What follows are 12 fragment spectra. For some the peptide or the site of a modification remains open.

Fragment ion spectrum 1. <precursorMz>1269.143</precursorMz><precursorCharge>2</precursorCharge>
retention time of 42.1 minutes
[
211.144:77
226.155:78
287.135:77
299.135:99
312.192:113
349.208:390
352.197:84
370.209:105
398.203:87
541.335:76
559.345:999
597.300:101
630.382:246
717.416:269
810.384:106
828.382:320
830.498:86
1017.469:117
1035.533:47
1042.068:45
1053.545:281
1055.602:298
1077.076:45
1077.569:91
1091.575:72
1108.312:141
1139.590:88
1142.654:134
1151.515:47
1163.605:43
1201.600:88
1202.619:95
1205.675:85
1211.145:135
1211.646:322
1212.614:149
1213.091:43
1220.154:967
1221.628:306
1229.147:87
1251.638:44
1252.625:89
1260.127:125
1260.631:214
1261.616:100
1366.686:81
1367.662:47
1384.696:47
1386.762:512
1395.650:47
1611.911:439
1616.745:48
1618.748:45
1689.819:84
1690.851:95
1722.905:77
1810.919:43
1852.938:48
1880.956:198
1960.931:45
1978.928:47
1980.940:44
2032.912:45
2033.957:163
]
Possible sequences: {"TGQAGSLSGS[Phospho]PKPFSPQLSAPITTK": "leaning", "TGQAGS[Phospho]LSGSPKPFSPQLSAPITTK": "doubtful", "TGQAGSLS[Phospho]GSPKPFSPQLSAPITTK": "doubtful"}
Peak annotations, assuming the first:
ion	m/z
y5	559.345
precursor-H3PO4^2	1220.154
y13	1386.762
y15	1611.911
y3	349.208
b10-H3PO4	828.382
y10	1055.602
y7	717.416
y6	630.382
precursor-NH3^2	1260.631
b20-H3PO4	1880.956
precursor-H2O^2	1260.127
internal PIT	312.192
b7-H2O	597.300
y22-H3PO4^2 iso1	1077.569
y8	830.498
internal PK	226.155
b3	287.135
internal PI	211.144
y5-H2O	541.335
b20	1978.928
b12	1151.515
b15-H3PO4	1384.696
b20-H2O	1960.931
y22-H3PO4^2	1077.076

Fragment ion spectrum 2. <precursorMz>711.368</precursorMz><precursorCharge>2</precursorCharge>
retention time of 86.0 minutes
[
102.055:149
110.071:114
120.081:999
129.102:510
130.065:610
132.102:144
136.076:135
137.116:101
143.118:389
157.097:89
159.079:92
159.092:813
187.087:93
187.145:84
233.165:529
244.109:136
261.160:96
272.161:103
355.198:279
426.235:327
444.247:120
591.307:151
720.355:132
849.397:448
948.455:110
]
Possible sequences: {"[Carbamidomethyl]-LTTAFEEVWGVI": "leaning"}
Peak annotations:
ion	m/z
immonium F	120.081
immonium W	159.092
internal GV-CO	129.102
b7	849.397
a1	143.118
b4-H2O	426.235
b3-H2O	355.198
b5	591.307
immonium E	102.055
y1	132.102
internal WG	244.109
b6	720.355
b4	444.247
b8	948.455
b2	272.161
internal GV	157.097

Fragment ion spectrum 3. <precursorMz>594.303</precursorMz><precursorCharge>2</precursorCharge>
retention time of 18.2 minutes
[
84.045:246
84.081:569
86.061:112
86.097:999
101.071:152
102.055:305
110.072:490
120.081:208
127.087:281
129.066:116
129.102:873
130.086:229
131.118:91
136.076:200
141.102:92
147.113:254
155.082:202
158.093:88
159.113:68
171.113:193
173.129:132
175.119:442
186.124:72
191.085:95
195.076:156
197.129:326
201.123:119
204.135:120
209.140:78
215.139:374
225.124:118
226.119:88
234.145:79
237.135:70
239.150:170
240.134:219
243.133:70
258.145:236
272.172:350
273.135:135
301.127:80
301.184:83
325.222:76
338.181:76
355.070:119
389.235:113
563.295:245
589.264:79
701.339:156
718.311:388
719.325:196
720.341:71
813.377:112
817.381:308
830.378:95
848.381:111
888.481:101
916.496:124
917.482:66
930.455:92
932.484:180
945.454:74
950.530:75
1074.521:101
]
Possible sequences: {"LGSLVENNE[Carbamidomethyl]R": "leaning", "LGSLVE[Carbamidomethyl]NNER": "doubtful"}
Peak annotations, assuming the first:
ion	m/z
immonium L/I	86.097
y1	175.119
y5	718.311
y6	817.381
immonium E	102.055
immonium E-H2O	84.045
b3	258.145
b3-H2O	240.134
b2	171.113
y9	1074.521
y7	930.455
y1-NH3	158.093
y4	589.264

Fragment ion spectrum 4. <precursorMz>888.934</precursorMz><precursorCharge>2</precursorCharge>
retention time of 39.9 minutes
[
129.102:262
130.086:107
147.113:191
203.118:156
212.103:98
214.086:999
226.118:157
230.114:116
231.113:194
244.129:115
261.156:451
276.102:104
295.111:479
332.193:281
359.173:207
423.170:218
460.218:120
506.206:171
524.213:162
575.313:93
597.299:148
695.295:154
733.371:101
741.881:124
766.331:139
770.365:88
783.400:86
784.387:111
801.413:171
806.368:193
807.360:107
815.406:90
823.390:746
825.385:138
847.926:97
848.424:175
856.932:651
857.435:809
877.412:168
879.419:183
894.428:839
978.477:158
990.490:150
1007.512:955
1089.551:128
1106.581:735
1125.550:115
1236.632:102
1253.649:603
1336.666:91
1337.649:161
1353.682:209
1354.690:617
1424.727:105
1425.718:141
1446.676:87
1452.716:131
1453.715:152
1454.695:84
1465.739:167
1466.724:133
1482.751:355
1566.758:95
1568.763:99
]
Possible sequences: {"FM[Oxidation]QTFVLAPEGSVANK with a sodium ion in place of a proton (+21.982 Da); the site is not settled": "fairly confident"}
Peak annotations:
ion	m/z
y10	1007.512
y9	894.428
precursor-CH4SO^2 iso1	857.435
y8	823.390
y11	1106.581
precursor-CH4SO^2	856.932
y13	1354.690
y12	1253.649
b2	295.111
y2	261.156
y14	1482.751
y3	332.193
y1-H2O	129.102
b3	423.170
b3-CH4SO	359.173
b2-CH4SO	231.113
y8-NH3	806.368
y1	147.113
b4-H2O	506.206
y14-NH3	1465.739
b4	524.213
b14-CH4SO iso1	1453.715
y10-NH3	990.490
b14-CH4SO	1452.716
y11-NH3	1089.551
y14^2	741.881
b4-CH4SO	460.218
internal QT	230.114
y2-NH3	244.129
y1-NH3	130.086
internal M[Oxidation]Q	276.102
y12-NH3	1236.632
y14-NH3^2	733.371
internal QT-H2O	212.103
b15-CH4SO	1566.758
y6	575.313
y15^2	815.406
y15-CH4SO^2	783.400

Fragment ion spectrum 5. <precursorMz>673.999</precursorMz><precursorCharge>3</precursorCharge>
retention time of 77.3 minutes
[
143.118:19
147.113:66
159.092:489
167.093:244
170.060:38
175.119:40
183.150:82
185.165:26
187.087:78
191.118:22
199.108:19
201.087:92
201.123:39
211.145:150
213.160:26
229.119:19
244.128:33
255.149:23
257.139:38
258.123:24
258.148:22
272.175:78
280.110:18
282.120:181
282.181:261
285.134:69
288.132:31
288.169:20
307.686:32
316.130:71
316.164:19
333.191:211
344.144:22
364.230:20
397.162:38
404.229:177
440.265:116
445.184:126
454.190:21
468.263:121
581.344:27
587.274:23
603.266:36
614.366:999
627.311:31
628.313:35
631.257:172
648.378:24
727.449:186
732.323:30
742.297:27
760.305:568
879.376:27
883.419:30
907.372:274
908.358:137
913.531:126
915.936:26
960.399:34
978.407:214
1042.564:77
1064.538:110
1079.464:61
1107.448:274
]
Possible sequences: {"[Carbamidomethyl]-HSYWEFAEWIPLAWK": "tentative", "H[Carbamidomethyl]SYWEFAEWIPLAWK": "doubtful"}
Peak annotations, assuming the first:
ion	m/z
y5	614.366
b5	760.305
immonium W	159.092
b8	1107.448
b6	907.372
internal PLA	282.181
a1	167.093
b7	978.407
y2	333.191
y6	727.449
b2	282.120
y3	404.229
b4	631.257
internal IP	211.145
b3	445.184
y7	913.531
internal PLAW	468.263
internal AE	201.087
internal IP-CO	183.150
y8	1042.564
b4^2	316.130
y1	147.113
a8	1079.464
a4	603.266
b7-H2O	960.399
y5^2	307.686
a6	879.376
b5-H2O	742.297
internal AW	258.123
b6^2	454.190
y6^2	364.230
y2-NH3	316.164

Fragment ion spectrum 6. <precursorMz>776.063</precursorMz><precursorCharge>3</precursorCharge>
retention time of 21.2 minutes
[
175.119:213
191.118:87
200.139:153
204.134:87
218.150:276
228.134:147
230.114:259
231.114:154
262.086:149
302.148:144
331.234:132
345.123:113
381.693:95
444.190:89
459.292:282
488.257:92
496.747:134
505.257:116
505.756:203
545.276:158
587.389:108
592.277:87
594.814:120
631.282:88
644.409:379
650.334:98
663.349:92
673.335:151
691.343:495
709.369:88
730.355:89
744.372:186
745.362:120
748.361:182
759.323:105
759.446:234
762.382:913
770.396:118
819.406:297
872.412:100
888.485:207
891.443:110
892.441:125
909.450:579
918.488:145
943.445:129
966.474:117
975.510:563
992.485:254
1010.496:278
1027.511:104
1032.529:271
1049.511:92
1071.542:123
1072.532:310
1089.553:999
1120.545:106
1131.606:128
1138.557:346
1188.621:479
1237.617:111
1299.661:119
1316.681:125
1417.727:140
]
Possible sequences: {"KTC[Carbamidomethyl]TTVAFTQVNSEDK[Carbamidomethyl]GALAK": "tentative", "KTC[Carbamidomethyl]TTVAFTQVNSED[Carbamidomethyl]KGALAK": "doubtful"}
Peak annotations, assuming the first:
ion	m/z
y10	1089.553
b7	762.382
b8	909.450
y9	975.510
b6	691.343
y11	1188.621
y6	644.409
b10	1138.557
y10-NH3	1072.532
y5	459.292
b9	1010.496
y2	218.150
internal TQ	230.114
b9-H2O	992.485
y8	888.485
b9^2	505.756
b7-H2O	744.372
y10^2	545.276
y2-H2O	200.139
b6-H2O	673.335
internal TC[Carbamidomethyl]	262.086
internal QV	228.134
y13	1417.727
b9-H2O^2	496.747
y3	331.234
b8-H2O iso1	892.441
y12	1316.681
y10-H2O	1071.542
y11^2	594.814
y12-NH3	1299.661
b11	1237.617
b8-H2O	891.443
b10-H2O	1120.545
y12-NH3^2	650.334
b7^2	381.693
y9^2	488.257
a6	663.349
y13^2	709.369
b5	592.277

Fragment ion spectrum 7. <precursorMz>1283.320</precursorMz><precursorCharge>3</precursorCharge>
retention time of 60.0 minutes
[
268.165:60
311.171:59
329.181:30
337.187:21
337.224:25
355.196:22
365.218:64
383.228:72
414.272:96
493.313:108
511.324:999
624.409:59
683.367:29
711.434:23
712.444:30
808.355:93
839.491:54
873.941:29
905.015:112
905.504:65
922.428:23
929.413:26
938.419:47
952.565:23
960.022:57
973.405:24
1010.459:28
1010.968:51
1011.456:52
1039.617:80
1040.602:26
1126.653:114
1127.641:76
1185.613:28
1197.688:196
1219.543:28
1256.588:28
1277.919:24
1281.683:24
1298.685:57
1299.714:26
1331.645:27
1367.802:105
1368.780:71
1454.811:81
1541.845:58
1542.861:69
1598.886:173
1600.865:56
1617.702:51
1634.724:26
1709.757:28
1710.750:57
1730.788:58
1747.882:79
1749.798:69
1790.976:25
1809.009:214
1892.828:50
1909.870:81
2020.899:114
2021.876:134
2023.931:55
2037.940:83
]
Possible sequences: {"QSIGSTSSASVNHFDDLYQPIGSSGIASSLQSLPPGIK with an M+2 precursor": "fairly confident"}
Chemical formula: C167H265N45O59
Residues whose order the peaks leave open: Q1-I3, G4-H13, F14-Y18, P20-I21, G25-I26, P35-K38
Peak annotations:
ion	m/z
y5	511.324
y19	1809.009
y12	1197.688
y17	1598.886
b19-NH3	2020.899
y11	1126.653
y19^2	905.015
y14	1367.802
y4	414.272
b16-H2O^2	808.355
b19	2037.940
y15	1454.811
b18	1909.870
y10	1039.617
y16 iso1	1542.861
internal LPPG	365.218
internal PIG	268.165
b3-H2O	311.171
y6	624.409
y16	1541.845
y20-H2O^2	960.022
y8	839.491
b19-H2O^2 iso1	1010.968
b18-NH3	1892.828
y7 iso1	712.444
b3	329.181
b13	1256.588
b19-H2O^2	1010.459
y19-H2O	1790.976
y9	952.565
y7	711.434
internal PIGS	355.196

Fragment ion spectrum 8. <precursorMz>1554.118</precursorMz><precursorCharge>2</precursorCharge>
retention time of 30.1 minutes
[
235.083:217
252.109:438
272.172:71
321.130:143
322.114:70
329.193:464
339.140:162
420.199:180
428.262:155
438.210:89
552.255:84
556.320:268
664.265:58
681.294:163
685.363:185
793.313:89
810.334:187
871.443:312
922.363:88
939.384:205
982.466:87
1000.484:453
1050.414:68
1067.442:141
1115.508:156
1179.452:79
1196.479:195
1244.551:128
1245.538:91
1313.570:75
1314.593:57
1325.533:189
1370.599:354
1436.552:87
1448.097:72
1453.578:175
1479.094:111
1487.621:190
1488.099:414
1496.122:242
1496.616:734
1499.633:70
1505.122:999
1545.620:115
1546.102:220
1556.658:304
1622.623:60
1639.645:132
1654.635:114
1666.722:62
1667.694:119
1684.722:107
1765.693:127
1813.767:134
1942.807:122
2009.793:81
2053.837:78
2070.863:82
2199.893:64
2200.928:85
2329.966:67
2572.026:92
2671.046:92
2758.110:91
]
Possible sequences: {"NHSVNEEEQEEQGEGS[Phospho]EDEWEQVGPR": "confident"}
Chemical formula: C122H180N37O57P
Residues whose order the peaks leave open: N1-H2, G13-E14, G15-S16, P25-R26
Peak annotations:
ion	m/z
precursor-H3PO4^2	1505.122
y3	329.193
y8	1000.484
b2	252.109
y12-H3PO4	1370.599
y7	871.443
y14-H3PO4	1556.658
y5	556.320
b2-NH3	235.083
b8	939.384
b10	1196.479
b11	1325.533
b7	810.334
y6	685.363
b4-H2O	420.199
b12	1453.578
b6	681.294
b3	339.140
y9	1115.508
y4	428.262
b3-H2O	321.130
b9	1067.442
y16-H3PO4	1813.767
b14	1639.645
y10	1244.551
b16-H3PO4	1765.693
y17-H3PO4	1942.807
y14	1654.635
y15-H3PO4	1684.722
y22-H3PO4	2572.026
y24-H3PO4	2758.110
b4	438.210
b7-NH3	793.313
y8-H2O	982.466
b12-NH3	1436.552
b5	552.255
y18-H3PO4	2070.863
b10-NH3	1179.452
y11-H3PO4	1313.570
y25-H3PO4^2	1448.097
y2	272.172
y13-H3PO4	1499.633
b3-NH3	322.114
b9-NH3	1050.414
y19-H3PO4	2199.893
b14-NH3	1622.623
b6-NH3	664.265

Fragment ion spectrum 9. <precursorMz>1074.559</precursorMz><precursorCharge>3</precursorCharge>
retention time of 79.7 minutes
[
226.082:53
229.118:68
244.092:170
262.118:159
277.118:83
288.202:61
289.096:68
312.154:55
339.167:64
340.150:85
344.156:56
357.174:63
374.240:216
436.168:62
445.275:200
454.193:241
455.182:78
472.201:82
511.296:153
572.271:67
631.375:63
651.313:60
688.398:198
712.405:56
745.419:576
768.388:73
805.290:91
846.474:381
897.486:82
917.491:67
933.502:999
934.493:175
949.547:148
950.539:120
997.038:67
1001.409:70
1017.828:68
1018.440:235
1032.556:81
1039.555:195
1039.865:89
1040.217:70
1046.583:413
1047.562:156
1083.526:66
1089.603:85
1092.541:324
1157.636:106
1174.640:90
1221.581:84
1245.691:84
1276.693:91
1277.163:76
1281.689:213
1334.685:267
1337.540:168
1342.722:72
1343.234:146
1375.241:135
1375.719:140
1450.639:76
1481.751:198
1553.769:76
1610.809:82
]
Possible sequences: {"QDLDPVM[Oxidation]DLLALYQGHLANFPDIIHVQK with an M+2 precursor": "fairly confident"}
Chemical formula: C146H227N37O43S
Residues whose order the peaks leave open: Q1-D2, P5-V6, M7-L10, L12-L17, A18-F20, P21-I24, V26-K28
Peak annotations:
ion	m/z
b4-H2O	454.193
y3	374.240
y11	1281.689
b2	244.092
y4	511.296
y8	949.547
y22^2	1276.693
b3-NH3	340.150
b4	472.201
y18^2	1032.556
b4-NH3	455.182
y17^2	997.038
b3-H2O	339.167
b3	357.174
b2-H2O	226.082

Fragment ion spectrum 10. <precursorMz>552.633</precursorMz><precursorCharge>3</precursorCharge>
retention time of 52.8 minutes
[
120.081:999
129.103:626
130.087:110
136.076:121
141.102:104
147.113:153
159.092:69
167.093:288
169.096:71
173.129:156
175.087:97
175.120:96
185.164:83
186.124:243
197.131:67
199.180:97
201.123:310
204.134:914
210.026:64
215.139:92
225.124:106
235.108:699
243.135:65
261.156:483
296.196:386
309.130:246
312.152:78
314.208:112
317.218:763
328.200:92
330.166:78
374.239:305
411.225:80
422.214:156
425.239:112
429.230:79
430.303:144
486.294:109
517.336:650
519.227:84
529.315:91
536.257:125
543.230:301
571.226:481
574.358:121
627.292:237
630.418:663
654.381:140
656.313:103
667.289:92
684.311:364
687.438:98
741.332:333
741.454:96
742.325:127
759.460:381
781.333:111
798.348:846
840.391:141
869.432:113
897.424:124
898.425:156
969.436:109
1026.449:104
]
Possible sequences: {"[Carbamidomethyl]-DFNHINVELSLLGK": "doubtful", "DFNH[Carbamidomethyl]INVELSLLGK": "doubtful", "D[Carbamidomethyl]FNHINVELSLLGK": "doubtful"}
Peak annotations, assuming the first:
ion	m/z
immonium F	120.081
y2	204.134
b6	798.348
y3	317.218
y6	630.418
y5	517.336
y1-H2O	129.103
b4	571.226
internal LSL-H2O	296.196
y7	759.460
b5	684.311
internal LS	201.123
a4	543.230
y2-H2O	186.124
internal LS-CO	173.129
y1	147.113
y4	430.303
b7	897.424
a7	869.432
internal LSL	314.208
b6-NH3	781.333
y1-NH3	130.087
internal EL-H2O	225.124
a5	656.313
y7-H2O	741.454
b5-NH3	667.289
internal EL-CO	215.139
internal ELS	330.166
internal EL	243.135

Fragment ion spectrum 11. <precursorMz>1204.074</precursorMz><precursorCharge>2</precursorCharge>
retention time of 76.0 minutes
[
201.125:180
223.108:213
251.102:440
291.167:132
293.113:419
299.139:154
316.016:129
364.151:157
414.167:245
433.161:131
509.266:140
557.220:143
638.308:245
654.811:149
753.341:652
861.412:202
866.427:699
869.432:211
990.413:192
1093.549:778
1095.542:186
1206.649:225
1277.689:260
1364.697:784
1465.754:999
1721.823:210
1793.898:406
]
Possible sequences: no confident match

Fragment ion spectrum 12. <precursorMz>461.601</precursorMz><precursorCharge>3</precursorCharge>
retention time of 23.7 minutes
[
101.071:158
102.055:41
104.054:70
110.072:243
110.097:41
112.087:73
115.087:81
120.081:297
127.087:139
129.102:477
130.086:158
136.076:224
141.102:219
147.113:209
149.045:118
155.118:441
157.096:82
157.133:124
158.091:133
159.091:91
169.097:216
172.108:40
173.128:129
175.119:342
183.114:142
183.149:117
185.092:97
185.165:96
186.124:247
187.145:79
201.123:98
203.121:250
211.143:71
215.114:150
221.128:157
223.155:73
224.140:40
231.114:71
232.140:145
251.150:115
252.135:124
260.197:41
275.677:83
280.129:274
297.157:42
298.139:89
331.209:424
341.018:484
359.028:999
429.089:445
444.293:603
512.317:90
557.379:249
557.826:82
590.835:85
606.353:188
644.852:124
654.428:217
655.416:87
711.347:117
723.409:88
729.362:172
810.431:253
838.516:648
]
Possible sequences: {"VMEK[Carbamidomethyl]PSPLLVGR": "tentative", "[Carbamidomethyl]-VMEKPSPLLVGR": "doubtful"}
Peak annotations, assuming the first:
ion	m/z
y8	838.516
y4	444.293
y3	331.209
y1	175.119
a2	203.121
y5	557.379
y6	654.428
b6	729.362
y2-NH3	215.114
y2	232.140
y1-NH3	158.091
b6-H2O	711.347
y9^2	512.317
immonium R-NH3	112.087
b2	231.114
immonium M	104.054
immonium E	102.055

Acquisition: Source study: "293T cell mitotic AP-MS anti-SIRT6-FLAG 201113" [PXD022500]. This sample is of Homo sapiens origin. The study asks how SIRT6 and the anaphase-promoting complex (APC/C) regulate each other during mitosis. HEK293T cells stably expressing FLAG-tagged SIRT6 or an empty vector were arrested in mitosis with paclitaxel, and anti-FLAG immunoprecipitates were analysed by affinity purification mass spectrometry to find SIRT6 interaction partners. Recorded for this sample: strain: HEK293T; material: cells; treatment: paclitaxel (mitotic arrest); time: mitosis; medium: DMEM with 10% fetal bovine serum; extract: anti-FLAG immunoprecipitation, in-gel digest. Digestion of the proteins employed trypsin. The spectra come from Q Exactive HF, and fragmentation was by HCD.